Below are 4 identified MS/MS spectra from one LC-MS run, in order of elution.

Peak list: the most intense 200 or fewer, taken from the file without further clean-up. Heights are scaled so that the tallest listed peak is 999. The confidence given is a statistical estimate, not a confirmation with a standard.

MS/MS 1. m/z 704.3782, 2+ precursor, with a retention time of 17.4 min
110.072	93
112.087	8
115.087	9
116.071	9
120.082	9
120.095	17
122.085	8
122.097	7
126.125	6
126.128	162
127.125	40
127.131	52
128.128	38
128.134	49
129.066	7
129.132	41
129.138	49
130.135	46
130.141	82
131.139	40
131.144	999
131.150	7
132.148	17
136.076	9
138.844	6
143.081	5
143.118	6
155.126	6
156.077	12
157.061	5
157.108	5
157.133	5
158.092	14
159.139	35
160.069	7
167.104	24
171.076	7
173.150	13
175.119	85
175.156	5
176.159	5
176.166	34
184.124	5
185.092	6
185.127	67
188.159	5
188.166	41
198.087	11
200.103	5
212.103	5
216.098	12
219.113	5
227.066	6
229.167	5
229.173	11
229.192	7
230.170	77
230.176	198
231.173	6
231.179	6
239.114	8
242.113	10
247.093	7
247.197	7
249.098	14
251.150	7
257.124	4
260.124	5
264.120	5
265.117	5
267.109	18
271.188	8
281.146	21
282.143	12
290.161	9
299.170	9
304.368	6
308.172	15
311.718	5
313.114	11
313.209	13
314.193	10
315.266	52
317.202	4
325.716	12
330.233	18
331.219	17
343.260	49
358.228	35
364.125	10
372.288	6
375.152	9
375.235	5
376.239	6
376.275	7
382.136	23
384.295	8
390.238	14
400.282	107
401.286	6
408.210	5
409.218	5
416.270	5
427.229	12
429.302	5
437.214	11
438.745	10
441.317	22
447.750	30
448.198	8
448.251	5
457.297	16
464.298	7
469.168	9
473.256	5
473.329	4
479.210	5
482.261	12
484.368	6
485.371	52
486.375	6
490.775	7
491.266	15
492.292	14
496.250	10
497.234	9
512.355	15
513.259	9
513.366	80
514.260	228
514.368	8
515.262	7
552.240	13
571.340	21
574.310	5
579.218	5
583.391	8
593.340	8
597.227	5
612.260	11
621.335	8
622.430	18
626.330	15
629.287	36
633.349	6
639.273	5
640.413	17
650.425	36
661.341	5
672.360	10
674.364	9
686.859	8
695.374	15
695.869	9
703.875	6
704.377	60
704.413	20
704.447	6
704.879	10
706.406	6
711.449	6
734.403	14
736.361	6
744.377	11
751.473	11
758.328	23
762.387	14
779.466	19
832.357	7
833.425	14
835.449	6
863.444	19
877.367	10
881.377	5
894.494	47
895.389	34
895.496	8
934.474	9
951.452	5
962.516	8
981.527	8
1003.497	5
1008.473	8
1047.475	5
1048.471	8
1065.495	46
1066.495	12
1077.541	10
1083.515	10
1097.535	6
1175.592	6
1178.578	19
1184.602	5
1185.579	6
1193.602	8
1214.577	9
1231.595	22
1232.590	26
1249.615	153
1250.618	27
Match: [TMT6plex]-QVNYEVDRR (fairly high)
Ion assignments: 112.087 immonium R-17 | 126.125 reporter | 126.128 reporter | 127.125 reporter | 127.131 reporter | 128.128 reporter | 128.134 reporter | 129.132 reporter | 129.138 reporter | 130.135 reporter | 130.141 reporter | 131.139 reporter | 131.144 reporter | 131.150 reporter | 132.148 reporter+i | 136.076 immonium Y | 157.108 y1-18 | 158.092 y1-17 | 175.119 y1 | 230.170 tag ion | 231.173 tag ion+i | 313.209 y2-18 | 314.193 y2-17 | 330.233 a1 | 331.219 y2 | 358.228 b1 | 429.302 a2 | 457.297 b2 | 571.340 b3 | 674.364 y5 | 695.374 p-18^2 | 704.377 p^2 | 704.879 p^2+i | 706.406 a4 | 734.403 b4 | 835.449 a5 | 863.444 b5 | 962.516 b6 | 1077.541 b7

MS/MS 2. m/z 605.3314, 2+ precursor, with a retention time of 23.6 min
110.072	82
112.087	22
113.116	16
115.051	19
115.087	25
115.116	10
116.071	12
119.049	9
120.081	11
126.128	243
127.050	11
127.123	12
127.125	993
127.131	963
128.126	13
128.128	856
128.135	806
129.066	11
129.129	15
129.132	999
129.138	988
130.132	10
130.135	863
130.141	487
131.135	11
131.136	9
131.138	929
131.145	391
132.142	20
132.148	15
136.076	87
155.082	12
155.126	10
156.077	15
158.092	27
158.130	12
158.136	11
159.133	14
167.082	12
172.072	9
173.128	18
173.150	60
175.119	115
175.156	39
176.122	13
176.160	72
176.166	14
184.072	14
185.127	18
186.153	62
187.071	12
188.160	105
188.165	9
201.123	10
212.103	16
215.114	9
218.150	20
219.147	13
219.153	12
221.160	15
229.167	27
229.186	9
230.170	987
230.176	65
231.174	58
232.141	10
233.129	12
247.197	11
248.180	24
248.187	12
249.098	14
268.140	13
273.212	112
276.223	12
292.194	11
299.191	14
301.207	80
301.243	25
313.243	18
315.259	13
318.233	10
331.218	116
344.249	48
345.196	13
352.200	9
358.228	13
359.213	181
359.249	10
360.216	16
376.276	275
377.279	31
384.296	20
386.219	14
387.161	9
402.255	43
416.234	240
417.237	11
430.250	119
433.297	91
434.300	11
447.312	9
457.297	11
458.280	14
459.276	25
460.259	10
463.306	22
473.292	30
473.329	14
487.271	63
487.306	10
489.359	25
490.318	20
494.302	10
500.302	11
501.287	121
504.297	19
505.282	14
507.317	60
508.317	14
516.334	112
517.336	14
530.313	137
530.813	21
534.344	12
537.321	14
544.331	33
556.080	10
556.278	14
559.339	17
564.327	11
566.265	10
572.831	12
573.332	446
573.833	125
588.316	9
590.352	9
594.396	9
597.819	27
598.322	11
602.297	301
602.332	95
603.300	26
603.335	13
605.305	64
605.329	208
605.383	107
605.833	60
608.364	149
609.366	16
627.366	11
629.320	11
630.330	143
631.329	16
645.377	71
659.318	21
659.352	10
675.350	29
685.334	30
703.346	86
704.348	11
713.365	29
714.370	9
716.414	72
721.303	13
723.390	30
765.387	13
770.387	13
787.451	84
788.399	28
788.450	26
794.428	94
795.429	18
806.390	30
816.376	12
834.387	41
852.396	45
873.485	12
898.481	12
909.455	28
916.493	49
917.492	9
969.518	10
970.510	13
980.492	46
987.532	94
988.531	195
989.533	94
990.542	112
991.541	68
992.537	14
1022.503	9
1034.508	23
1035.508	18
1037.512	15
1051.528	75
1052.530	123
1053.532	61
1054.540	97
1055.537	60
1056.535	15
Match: [TMT6plex]-ADADTMK[TMT6plex] (high)
Ion assignments: 126.128 reporter | 127.123 reporter | 127.125 reporter | 127.131 reporter | 128.126 reporter | 128.128 reporter | 128.135 reporter | 129.129 reporter | 129.132 reporter | 129.138 reporter | 130.132 reporter | 130.135 reporter | 130.141 reporter | 131.135 reporter | 131.136 reporter | 131.138 reporter | 131.145 reporter | 132.142 reporter+i | 132.148 reporter+i | 230.170 tag ion | 231.174 tag ion+i | 273.212 a1 | 301.207 b1 | 359.249 y1-17 | 376.276 y1 | 377.279 y1+i | 416.234 b2 | 417.237 b2+i | 459.276 a3 | 487.271 b3 | 507.317 y2 | 508.317 y2+i | 590.352 y3-18 | 602.297 b4 | 603.300 b4+i | 605.329 p^2 | 605.833 p^2+i | 608.364 y3 | 609.366 y3+i | 675.350 a5 | 685.334 b5-18 | 703.346 b5 | 704.348 b5+i | 723.390 y4 | 794.428 y5 | 795.429 y5+i | 806.390 a6 | 816.376 b6-18 | 834.387 b6 | 909.455 y6

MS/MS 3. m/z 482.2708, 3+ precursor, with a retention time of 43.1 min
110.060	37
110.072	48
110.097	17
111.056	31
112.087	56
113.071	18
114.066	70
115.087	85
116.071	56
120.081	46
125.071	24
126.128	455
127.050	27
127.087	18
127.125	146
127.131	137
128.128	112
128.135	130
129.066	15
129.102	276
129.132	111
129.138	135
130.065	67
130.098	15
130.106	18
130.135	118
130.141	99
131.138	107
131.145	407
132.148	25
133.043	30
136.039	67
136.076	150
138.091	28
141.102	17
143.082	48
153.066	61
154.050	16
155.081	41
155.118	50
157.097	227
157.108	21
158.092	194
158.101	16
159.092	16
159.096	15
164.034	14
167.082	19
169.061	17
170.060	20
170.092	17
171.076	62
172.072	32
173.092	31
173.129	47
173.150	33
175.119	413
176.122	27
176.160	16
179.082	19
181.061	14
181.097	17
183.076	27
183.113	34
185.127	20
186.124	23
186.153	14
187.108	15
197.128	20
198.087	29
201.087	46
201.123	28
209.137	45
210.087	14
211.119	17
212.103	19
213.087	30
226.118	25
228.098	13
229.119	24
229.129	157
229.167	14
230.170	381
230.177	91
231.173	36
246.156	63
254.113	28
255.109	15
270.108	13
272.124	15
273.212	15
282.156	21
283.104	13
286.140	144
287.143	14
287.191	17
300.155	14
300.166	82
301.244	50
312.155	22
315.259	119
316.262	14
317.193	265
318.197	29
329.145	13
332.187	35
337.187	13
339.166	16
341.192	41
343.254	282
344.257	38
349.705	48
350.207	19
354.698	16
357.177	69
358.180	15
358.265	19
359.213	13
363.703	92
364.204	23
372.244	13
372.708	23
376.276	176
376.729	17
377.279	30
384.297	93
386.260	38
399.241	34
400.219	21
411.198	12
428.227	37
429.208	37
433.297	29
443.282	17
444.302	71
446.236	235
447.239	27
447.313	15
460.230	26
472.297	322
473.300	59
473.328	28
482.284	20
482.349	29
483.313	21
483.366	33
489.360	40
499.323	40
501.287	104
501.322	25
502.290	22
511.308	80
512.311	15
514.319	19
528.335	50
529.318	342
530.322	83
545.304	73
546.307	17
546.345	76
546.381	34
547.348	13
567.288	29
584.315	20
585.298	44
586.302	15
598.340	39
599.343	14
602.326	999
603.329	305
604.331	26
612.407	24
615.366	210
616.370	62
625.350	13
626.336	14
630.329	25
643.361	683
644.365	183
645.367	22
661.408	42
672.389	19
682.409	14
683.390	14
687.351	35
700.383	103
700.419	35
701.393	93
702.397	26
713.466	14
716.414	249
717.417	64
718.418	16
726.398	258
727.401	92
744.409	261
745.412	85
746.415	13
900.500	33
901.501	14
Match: [TMT6plex]-LEGNTVGVEAAR (high)
Ion assignments: 112.087 immonium R-17 | 115.087 int. AA-28 | 126.128 reporter | 127.125 reporter | 127.131 reporter | 128.128 reporter | 128.135 reporter | 129.102 int. VG-28 | 129.132 reporter | 129.138 reporter | 130.135 reporter | 130.141 reporter | 131.138 reporter | 131.145 reporter | 132.148 reporter+i | 143.082 int. AA | 157.097 int. VG | 157.108 y1-18 | 158.092 y1-17 | 158.101 int. VG+i | 159.096 y1-17+i | 172.072 int. GN | 173.092 int. EA-28 | 173.129 int. TV-28 | 175.119 y1 | 176.122 y1+i | 183.076 int. EA-18 | 183.113 int. TV-18 | 201.087 int. EA | 201.123 int. TV | 229.119 int. VE | 229.129 y2-17 | 230.170 tag ion | 231.173 tag ion+i | 246.156 y2 | 254.113 int. EAA-18 | 272.124 int. EAA | 286.140 int. GVE | 287.143 int. GVE+i | 300.155 int. VEA | 300.166 y3-17 | 315.259 a1 | 316.262 a1+i | 317.193 y3 | 318.197 y3+i | 343.254 b1 | 344.257 b1+i | 357.177 int. GVEA | 358.180 int. GVEA+i | 428.227 y4-18 | 429.208 y4-17 | 444.302 a2 | 446.236 y4 | 447.239 y4+i | 472.297 b2 | 473.300 b2+i | 501.322 a3 | 511.308 b3-18 | 512.311 b3-18+i | 529.318 b3 | 530.322 b3+i | 545.304 y5 | 546.307 y5+i | 584.315 y6-18 | 585.298 y6-17 | 586.302 y6-17+i | 602.326 y6 | 603.329 y6+i | 604.331 y6+2i | 615.366 a4 | 616.370 a4+i | 625.350 b4-18 | 626.336 b4-17 | 643.361 b4 | 644.365 b4+i | 645.367 b4+2i | 683.390 y7-18 | 716.414 a5 | 717.417 a5+i | 718.418 a5+2i | 726.398 b5-18 | 727.401 b5-18+i | 744.409 b5 | 745.412 b5+i | 746.415 b5+2i | 900.500 b7 | 901.501 b7+i

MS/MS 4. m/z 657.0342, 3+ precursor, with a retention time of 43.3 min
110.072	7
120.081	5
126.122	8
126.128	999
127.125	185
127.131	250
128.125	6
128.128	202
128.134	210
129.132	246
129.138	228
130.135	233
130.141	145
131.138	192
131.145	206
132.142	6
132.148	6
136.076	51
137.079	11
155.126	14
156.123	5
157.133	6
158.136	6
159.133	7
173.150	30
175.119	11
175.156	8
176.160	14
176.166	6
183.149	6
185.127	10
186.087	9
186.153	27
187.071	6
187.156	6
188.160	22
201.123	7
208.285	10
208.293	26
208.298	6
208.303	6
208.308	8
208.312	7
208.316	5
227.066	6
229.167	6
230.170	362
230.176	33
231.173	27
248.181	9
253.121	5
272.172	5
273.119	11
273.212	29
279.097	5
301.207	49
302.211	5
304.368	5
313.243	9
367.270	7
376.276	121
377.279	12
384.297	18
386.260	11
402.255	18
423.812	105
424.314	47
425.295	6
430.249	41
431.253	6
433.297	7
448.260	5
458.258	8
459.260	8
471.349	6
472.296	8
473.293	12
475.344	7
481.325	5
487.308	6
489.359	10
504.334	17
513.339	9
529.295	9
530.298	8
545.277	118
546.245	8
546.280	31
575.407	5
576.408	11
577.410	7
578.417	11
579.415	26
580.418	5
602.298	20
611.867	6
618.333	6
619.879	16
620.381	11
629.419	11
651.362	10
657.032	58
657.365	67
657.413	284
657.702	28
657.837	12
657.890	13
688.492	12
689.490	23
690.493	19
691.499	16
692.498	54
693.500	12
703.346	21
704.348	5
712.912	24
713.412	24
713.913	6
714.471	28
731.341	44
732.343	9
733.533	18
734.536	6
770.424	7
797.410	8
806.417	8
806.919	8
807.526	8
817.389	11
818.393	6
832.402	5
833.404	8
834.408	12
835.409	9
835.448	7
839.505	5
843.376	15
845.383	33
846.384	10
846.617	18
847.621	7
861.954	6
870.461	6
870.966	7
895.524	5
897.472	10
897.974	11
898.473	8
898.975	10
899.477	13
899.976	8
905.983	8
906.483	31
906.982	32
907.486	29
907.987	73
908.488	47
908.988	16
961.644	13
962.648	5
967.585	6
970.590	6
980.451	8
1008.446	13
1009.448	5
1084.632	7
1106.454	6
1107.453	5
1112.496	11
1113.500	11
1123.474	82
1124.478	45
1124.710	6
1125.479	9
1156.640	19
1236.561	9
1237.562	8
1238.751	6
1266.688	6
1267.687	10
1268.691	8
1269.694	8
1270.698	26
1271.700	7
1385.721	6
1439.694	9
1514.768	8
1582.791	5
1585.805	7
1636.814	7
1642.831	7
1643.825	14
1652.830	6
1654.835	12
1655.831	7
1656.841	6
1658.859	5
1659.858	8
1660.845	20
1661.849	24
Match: [TMT6plex]-AEDGENYDIK[TMT6plex]K[TMT6plex] (high)
Ion assignments: 126.122 reporter | 126.128 reporter | 127.125 reporter | 127.131 reporter | 128.125 reporter | 128.128 reporter | 128.134 reporter | 129.132 reporter | 129.138 reporter | 130.135 reporter | 130.141 reporter | 131.138 reporter | 131.145 reporter | 132.142 reporter+i | 132.148 reporter+i | 136.076 immonium Y | 137.079 immonium Y+i | 230.170 tag ion | 231.173 tag ion+i | 273.212 a1 | 301.207 b1 | 302.211 b1+i | 367.270 y2^2 | 376.276 y1 | 377.279 y1+i | 402.255 a2 | 423.812 y3^2 | 424.314 y3^2+i | 430.249 b2 | 431.253 b2+i | 481.325 y4^2 | 545.277 b3 | 546.280 b3+i | 602.298 b4 | 619.879 y6^2 | 620.381 y6^2+i | 651.362 p-17^3 | 657.032 p^3 | 657.365 p^3+i | 657.702 p^3+2i | 703.346 a5 | 704.348 a5+i | 712.912 y8^2 | 713.412 y8^2+i | 713.913 y8^2+2i | 731.341 b5 | 732.343 b5+i | 733.533 y2 | 734.536 y2+i | 770.424 y9^2 | 797.410 b10^2 | 817.389 a6 | 818.393 a6+i | 845.383 b6 | 846.384 b6+i | 846.617 y3 | 847.621 y3+i | 961.644 y4 | 962.648 y4+i | 980.451 a7 | 1008.446 b7 | 1009.448 b7+i | 1106.454 b8-17 | 1107.453 b8-17+i | 1123.474 b8 | 1124.478 b8+i | 1124.710 y5 | 1125.479 b8+2i | 1236.561 b9 | 1237.562 b9+i | 1238.751 y6

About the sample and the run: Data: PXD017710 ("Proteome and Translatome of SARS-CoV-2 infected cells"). Sample: Homo sapiens. Protease for the digest: trypsin. These are HCD spectra acquired on Q Exactive HF.